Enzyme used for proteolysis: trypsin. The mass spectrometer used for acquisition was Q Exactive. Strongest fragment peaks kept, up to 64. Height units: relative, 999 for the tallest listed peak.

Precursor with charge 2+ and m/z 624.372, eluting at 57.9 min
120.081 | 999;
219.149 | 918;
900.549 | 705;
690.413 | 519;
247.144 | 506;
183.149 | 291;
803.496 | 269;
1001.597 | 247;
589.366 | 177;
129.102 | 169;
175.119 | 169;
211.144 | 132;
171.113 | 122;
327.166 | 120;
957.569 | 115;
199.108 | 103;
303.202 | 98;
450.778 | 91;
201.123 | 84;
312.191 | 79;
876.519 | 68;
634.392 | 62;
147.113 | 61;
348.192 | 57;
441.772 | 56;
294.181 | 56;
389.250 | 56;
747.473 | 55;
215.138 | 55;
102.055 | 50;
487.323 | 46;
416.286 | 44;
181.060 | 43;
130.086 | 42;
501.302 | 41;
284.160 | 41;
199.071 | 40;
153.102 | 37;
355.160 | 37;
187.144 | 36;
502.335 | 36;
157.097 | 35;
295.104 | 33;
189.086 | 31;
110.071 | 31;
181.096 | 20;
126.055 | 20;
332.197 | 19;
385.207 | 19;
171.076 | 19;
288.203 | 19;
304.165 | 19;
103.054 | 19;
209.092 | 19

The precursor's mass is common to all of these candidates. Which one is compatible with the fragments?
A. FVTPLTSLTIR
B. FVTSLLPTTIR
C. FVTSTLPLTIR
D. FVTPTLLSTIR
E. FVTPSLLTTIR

Answer: A

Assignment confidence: 0.99
Labelled peaks: 175.12 y1; 288.20 y2; 389.25 y3; 502.34 y4; 589.37 y5; 690.41 y6; 803.50 y7; 900.55 y8; 450.78 y8++; 1001.60 y9; 501.30 y9++; 247.14 b2; 348.19 b3; 441.77 y8-H2O++; 219.15 a2; 171.08 int(TS-H2O); 171.11 int(TP-CO); 181.10 int(TP-H2O); 183.15 int(PL-CO); 187.14 int(LT-CO); 189.09 int(TS); 199.11 int(TP); 201.12 int(VT); 211.14 int(PL); 215.14 int(LT); 294.18 int(TPL-H2O); 312.19 int(TPL); 120.08 F immonium